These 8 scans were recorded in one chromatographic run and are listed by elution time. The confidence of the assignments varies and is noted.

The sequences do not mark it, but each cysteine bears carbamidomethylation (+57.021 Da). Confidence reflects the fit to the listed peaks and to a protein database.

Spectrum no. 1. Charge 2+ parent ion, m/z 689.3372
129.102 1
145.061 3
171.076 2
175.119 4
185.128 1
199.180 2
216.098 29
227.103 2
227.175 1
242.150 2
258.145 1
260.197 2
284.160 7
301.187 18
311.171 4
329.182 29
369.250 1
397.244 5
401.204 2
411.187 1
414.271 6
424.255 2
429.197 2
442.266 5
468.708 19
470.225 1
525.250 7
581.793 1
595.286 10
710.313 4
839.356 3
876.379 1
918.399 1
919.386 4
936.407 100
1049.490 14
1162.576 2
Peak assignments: y(1) +R at 175.119, y(4) +KM[Dioxidation]E at 595.286, y(5) +D at 710.313, y(6) +E at 839.356, y(7) +P at 936.407, y(7)++ at 468.708, y(8) +L at 1049.490, y(8)++ at 525.250, y(9) +L at 1162.576, y(9)++ at 581.793, b(2) +SG at 145.061, b(3) +A at 216.098, b(4) +L at 329.182, b(5) +L at 442.266, y(7)-H2O at 918.399, y(7)-NH3 at 919.386, b(4)-H2O at 311.171, b(5)-H2O at 424.255, a(4) at 301.187, a(5) at 414.271, int(AL) at 185.128, int(LL-CO) at 199.180, int(PE) at 227.103, int(LL) at 227.175, int(GAL) at 242.150, int(PEDK) at 470.225
Possible sequences: {"SGALLPEDKM[Dioxidation]ER": 0.85}

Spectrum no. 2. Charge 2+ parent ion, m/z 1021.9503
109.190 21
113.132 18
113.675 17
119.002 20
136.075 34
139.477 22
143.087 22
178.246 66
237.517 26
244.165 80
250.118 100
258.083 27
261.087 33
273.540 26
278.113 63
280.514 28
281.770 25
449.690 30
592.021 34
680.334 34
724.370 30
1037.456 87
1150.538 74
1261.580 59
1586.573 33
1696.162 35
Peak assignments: y(2) +PK at 244.165, y(6) at 680.334, y(9) +NEN at 1037.456, y(10) +L at 1150.538, b(2) +NY at 278.113, y(11)-NH3 at 1261.580, b(2)-NH3 at 261.087, a(2) at 250.118, immonium Y at 136.075
Possible sequences: {"NYDGSDIQLNENM[Dioxidation]VSSPK": 0.40}

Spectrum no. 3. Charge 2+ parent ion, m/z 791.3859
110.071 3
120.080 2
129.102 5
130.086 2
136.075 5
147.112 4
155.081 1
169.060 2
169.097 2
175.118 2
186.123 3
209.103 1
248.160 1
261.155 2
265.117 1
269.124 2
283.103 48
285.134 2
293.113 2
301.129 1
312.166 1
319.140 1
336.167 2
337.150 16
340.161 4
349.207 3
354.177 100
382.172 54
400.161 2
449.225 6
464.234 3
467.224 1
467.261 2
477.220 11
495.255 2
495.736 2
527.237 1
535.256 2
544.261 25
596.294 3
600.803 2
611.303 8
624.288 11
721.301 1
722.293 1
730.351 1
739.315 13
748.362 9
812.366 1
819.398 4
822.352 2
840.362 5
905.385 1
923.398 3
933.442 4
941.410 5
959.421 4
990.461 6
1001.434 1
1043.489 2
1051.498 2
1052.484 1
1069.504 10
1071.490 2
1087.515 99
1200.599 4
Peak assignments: y(1) +K at 147.112, y(2) +T at 248.160, y(3) +T at 349.207, y(4) +D at 464.234, y(5) +F at 611.303, y(6) +H at 748.362, y(7) +A at 819.398, y(8) +N at 933.442, y(8)++ at 467.224, y(9) +G at 990.461, y(9)++ at 495.736, y(10) +P at 1087.515, y(10)++ at 544.261, y(11) +I at 1200.599, y(11)++ at 600.803, b(2) +[Glu->pyro-Glu]-EG at 169.060, b(3) +N at 283.103, b(4) +V at 382.172, b(5) +I at 495.255, y(1)-H2O at 129.102, y(1)-NH3 at 130.086, y(6)-H2O at 730.351, y(10)-H2O at 1069.504, y(10)-H2O++ at 535.256, a(4) at 354.177, a(5) at 467.261, int(PG) at 155.081, int(AH) at 209.103, int(PGN) at 269.124, int(HF) at 285.134, int(PGNA) at 340.161, int(HFD) at 400.161, int(PGNAH) at 477.220, int(PGNAHF) at 624.288, immonium H at 110.071, immonium F at 120.080
Possible sequences: {"[Glu->pyro-Glu]-EGNVIPGNAHFDTTK": 0.75}

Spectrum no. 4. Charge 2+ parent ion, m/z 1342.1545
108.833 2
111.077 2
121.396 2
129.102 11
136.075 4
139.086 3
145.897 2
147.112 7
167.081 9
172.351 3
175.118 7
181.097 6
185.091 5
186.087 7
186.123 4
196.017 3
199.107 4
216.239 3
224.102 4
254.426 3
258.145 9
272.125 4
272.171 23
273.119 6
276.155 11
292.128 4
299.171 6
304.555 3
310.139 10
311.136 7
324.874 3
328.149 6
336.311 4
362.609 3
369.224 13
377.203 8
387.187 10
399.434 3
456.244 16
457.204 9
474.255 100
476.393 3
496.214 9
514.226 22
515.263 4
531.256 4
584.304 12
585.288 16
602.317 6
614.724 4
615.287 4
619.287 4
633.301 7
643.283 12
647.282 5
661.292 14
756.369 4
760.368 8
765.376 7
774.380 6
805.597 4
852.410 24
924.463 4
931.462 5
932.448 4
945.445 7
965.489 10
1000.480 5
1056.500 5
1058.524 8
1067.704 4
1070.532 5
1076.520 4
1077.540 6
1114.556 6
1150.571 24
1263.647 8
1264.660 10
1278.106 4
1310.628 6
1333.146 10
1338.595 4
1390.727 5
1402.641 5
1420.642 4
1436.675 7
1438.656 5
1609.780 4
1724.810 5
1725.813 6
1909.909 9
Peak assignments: y(1) +K at 147.112, y(2) +E at 276.155, y(3) +T at 377.203, y(4) +P at 474.255, y(5) +Q at 602.317, y(6) +Y at 765.376, y(7) +S at 852.410, y(8) +L at 965.489, y(10) +GQ at 1150.571, y(11) +I at 1263.647, y(14) +CSV at 1609.780, y(15) +D at 1724.810, y(17) +GK at 1909.909, b(2) +[Acetyl]-AA at 185.091, b(3) +S at 272.125, b(5) +GQ at 457.204, b(6) +G at 514.226, b(7) +F at 661.292, b(8) +I at 774.380, b(14) at 1420.642, y(1)-H2O at 129.102, y(2)-H2O at 258.145, y(4)-H2O at 456.244, y(5)-H2O at 584.304, y(5)-NH3 at 585.288, y(9)-NH3 at 1076.520, b(2)-H2O at 167.081, b(4)-H2O at 311.136, b(6)-H2O at 496.214, b(7)-H2O at 643.283, b(8)-H2O at 756.369, b(11)-H2O at 1056.500, b(14)-H2O at 1402.641, a(7) at 633.301, parent-H2O++ at 1333.146, int(PT-H2O) at 181.097, int(GQ) at 186.087, int(GK) at 186.123, int(PT) at 199.107, int(SGQ) at 273.119, int(YQ) at 292.128, int(IGQ) at 299.171, int(PTE-H2O) at 310.139, int(PTE) at 328.149, immonium Y at 136.075, y(11) M+1 at 1264.660, y(15) M+1 at 1725.813
Possible sequences: {"[Acetyl]-AASGQGFIGKDCSVIGQLSYQPTEK": 0.45, "[Acetyl]-AASGQGFIGKDCSVIGQISYQPTEK": 0.45}

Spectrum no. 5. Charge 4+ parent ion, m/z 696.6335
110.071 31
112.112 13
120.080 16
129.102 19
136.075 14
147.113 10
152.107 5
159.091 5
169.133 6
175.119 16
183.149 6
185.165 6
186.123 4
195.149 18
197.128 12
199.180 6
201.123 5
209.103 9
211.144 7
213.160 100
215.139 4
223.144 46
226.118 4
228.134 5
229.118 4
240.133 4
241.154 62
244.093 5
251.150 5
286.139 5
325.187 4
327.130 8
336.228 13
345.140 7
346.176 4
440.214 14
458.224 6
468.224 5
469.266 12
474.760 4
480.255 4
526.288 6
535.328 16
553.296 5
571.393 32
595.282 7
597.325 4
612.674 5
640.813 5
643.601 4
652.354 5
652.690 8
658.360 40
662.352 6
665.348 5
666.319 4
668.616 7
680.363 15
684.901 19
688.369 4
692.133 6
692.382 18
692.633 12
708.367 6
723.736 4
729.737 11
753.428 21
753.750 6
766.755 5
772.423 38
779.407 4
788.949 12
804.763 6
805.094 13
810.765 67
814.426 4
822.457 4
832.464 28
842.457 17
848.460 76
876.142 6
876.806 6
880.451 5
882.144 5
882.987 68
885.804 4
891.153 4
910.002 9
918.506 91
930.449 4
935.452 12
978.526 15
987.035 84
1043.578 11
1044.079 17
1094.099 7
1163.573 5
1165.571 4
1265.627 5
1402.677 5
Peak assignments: y(1) +R at 175.119, y(5) at 571.393, y(9)++ at 535.328, y(12)++ +GLE at 684.901, y(13)++ +H at 753.428, y(14)++ +A at 788.949, y(15)++ +S at 832.464, y(16)++ +T at 882.987, y(17)++ +A at 918.506, y(17)+++ at 612.674, y(18)++ +H at 987.035, y(18)+++ at 658.360, y(19)++ +I at 1043.578, y(20)++ +T at 1094.099, y(20)+++ at 729.737, y(22)+++ +GA at 772.423, y(23)+++ +D at 810.765, y(24)+++ +L at 848.460, y(25)+++ +T at 882.144, b(2) +[Delta:H(2)C(2)]-LT at 241.154, b(4) +LD at 469.266, b(5) +G at 526.288, b(6) +A at 597.325, b(9)++ +TIH at 474.760, b(14)++ at 708.367, y(17)-NH3++ at 910.002, y(18)-NH3++ at 978.526, b(2)-H2O at 223.144, b(3)-H2O at 336.228, b(7)-H2O at 680.363, a(1) at 112.112, a(2) at 213.160, parent-H2O++++ at 692.133, parent-NH3++++ at 692.382, int(TL-H2O) at 197.128, int(LD-CO) at 201.123, int(HA) at 209.103, int(TL) at 215.139, int(LD) at 229.118, int(EN) at 244.093, int(IH) at 251.150, int(LDG) at 286.139, int(DGAT) at 345.140, immonium H at 110.071, parent-NH3++++ M+1 at 692.633, y(19)++ M+1 at 1044.079
Possible sequences: {"[Delta:H(2)C(2)]-LTLDGATIHATSAHGLENRIDGLIIR": 0.75}

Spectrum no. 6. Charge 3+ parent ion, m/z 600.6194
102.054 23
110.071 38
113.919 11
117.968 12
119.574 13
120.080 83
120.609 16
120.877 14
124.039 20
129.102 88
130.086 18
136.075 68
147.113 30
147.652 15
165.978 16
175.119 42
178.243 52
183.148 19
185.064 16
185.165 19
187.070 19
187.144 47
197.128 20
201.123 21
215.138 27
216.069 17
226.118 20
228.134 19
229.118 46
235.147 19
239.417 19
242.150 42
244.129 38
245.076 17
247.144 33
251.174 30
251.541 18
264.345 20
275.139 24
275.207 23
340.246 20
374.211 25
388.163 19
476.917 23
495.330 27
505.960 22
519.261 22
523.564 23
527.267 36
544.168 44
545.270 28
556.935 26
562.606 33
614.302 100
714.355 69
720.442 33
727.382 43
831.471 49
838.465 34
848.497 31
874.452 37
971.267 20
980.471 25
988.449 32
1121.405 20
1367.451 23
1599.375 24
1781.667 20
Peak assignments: y(1) +R at 175.119, y(5) at 527.267, y(6) +S at 614.302, y(7) +I at 727.382, y(8) +F at 874.452, y(9)++ +Y at 519.261, b(2) +EG at 187.070, a(1) at 102.054, immonium H at 110.071, immonium F at 120.080, immonium Y at 136.075
Possible sequences: {"EGM[Oxidation]SVLEYFISSHGAR as its M+1 isotope": 0.90}

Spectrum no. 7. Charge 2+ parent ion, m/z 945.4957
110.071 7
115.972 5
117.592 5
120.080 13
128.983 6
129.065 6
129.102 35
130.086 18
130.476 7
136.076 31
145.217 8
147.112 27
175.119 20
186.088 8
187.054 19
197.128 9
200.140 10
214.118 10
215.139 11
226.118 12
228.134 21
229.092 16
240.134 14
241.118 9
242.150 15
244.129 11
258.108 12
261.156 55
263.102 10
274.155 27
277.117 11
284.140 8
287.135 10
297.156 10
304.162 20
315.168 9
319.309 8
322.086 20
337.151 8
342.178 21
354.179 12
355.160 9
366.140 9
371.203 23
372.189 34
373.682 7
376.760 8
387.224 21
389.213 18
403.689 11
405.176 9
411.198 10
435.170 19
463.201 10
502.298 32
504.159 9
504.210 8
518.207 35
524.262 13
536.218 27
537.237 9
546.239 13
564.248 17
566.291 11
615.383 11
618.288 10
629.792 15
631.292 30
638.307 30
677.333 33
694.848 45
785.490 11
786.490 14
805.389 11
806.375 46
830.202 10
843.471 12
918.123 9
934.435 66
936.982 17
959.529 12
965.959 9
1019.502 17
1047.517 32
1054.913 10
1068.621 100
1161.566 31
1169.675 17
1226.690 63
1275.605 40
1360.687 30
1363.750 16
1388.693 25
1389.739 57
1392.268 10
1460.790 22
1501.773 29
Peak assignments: y(1) +K at 147.112, y(2) +N at 261.156, y(3) +Q at 389.213, y(4) +L at 502.298, y(5) +I at 615.383, y(7) +NN at 843.471, b(5) at 564.248, b(6) +I at 677.333, b(7) +E at 806.375, b(8) +Q at 934.435, b(9) +I at 1047.517, b(10) +N at 1161.566, b(11) +N at 1275.605, b(12) +I at 1388.693, b(13) +L at 1501.773, y(1)-H2O at 129.102, y(1)-NH3 at 130.086, y(2)-NH3 at 244.129, y(3)-H2O at 371.203, y(3)-NH3 at 372.189, b(2)-H2O at 187.054, b(4)-H2O at 463.201, b(5)-H2O at 546.239, a(12) at 1360.687, parent-NH3++ at 936.982, int(INN) at 342.178, immonium Y at 136.076
Possible sequences: {"M[Oxidation]GYLT[Dehydrated]IEQINNILQNK": 0.50}

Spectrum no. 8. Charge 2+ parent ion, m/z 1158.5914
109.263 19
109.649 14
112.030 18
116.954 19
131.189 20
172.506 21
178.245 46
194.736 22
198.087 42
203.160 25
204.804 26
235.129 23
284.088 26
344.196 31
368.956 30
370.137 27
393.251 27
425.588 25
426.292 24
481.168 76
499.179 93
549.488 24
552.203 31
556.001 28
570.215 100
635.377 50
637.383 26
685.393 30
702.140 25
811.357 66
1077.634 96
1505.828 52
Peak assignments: y(3) +FVK at 393.251, y(5) +IE at 635.377, y(9) at 1077.634, y(13) at 1505.828, b(3) +[Glu->pyro-Glu]-EDG at 284.088, b(5) +SQ at 499.179, b(6) +A at 570.215, b(8) +QL at 811.357, b(5)-H2O at 481.168, b(6)-H2O at 552.203, int(PFV) at 344.196, int(PFVVIE) at 685.393
Possible sequences: {"[Glu->pyro-Glu]-EDGSQAQLGEELPFVVIEFVK": 0.40}

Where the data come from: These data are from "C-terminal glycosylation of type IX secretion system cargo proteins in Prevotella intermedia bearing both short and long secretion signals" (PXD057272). The sample material stems from Prevotella intermedia ATCC 25611 = DSM 20706. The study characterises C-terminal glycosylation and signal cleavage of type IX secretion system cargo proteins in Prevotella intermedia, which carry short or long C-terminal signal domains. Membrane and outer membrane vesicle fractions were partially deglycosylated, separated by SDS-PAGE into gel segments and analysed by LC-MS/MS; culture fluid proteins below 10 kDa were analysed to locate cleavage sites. Sample conditions: strain: ATCC 25611; medium: brain-heart infusion and tryptic soy broth with hemin, vitamin K and cysteine; time: 24 h growth. Proteins were cut into peptides with trypsin. Spectra from Orbitrap Fusion Lumos.